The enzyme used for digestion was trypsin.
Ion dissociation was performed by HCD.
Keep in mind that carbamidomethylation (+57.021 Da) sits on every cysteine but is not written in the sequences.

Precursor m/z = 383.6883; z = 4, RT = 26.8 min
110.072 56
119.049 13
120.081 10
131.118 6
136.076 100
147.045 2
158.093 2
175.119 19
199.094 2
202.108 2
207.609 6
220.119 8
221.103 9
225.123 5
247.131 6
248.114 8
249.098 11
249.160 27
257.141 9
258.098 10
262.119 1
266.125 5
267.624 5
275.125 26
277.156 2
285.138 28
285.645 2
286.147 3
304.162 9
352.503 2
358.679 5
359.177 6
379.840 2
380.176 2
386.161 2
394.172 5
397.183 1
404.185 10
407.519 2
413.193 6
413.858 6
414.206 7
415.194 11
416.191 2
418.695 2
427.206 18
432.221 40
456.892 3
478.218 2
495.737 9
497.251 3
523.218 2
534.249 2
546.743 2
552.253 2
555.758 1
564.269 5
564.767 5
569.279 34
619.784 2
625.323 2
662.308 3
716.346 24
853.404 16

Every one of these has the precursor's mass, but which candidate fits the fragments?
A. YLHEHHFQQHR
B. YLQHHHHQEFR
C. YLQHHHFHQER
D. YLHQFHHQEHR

(C)

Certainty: high
Interpreted peaks: [(110.072, "immonium H"), (120.081, "immonium F"), (136.076, "immonium Y"), (158.093, "y1-NH3"), (175.119, "y1"), (207.609, "y3-H2O 2+"), (247.131, "HH-CO internal"), (249.160, "a2"), (266.125, "QH internal"), (275.125, "HH internal"), (277.156, "b2"), (285.138, "y4 2+"), (286.147, "y2-H2O"), (304.162, "y2"), (358.679, "y5 2+"), (413.193, "FHQ internal"), (414.206, "y3-H2O"), (415.194, "y3-NH3"), (418.695, "y6-NH3 2+"), (427.206, "y6 2+"), (432.221, "y3"), (456.892, "y10 3+"), (495.737, "y7 2+"), (552.253, "y4-NH3"), (555.758, "y8-NH3 2+"), (564.269, "y8 2+"), (564.767, "y8 2+ isotope"), (569.279, "y4"), (619.784, "y9-NH3 2+"), (662.308, "b5-NH3"), (716.346, "y5"), (853.404, "y6")]